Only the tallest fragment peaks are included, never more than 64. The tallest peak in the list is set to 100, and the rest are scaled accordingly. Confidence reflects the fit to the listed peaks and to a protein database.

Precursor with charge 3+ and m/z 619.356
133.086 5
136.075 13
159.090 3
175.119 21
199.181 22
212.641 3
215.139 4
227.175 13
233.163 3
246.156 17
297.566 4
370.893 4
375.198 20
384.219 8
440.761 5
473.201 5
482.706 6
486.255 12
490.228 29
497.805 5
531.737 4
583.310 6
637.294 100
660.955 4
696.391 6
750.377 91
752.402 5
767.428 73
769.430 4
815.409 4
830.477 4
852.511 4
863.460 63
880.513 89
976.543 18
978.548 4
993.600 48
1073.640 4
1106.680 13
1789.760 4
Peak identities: 175.119 is y1 | 246.156 is y2 | 375.198 is y3 | 490.228 is y4 | 637.294 is y5 | 750.377 is y6 | 863.460 is y7 | 976.543 is y8 | 486.255 is b4 | 583.310 is b5 | 696.391 is b6 | 767.428 is b7 | 384.219 is b7^2+ | 880.513 is b8 | 440.761 is b8^2+ | 993.600 is b9 | 1106.680 is b10 | 473.201 is y4-17 | 199.181 is int. IL-28 | 227.175 is int. IL
Potential peptides:
1. KIEDPLAILILFDEAR [0.99]
Mods: none | Formula: C86H142N20O25 | Bond coverage: 12 of 15 | Measured neutral mass: 1855.046 Da

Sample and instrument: Sample from Mus musculus. The sample: material: brain. Digestion: trypsin. MS used: Q Exactive.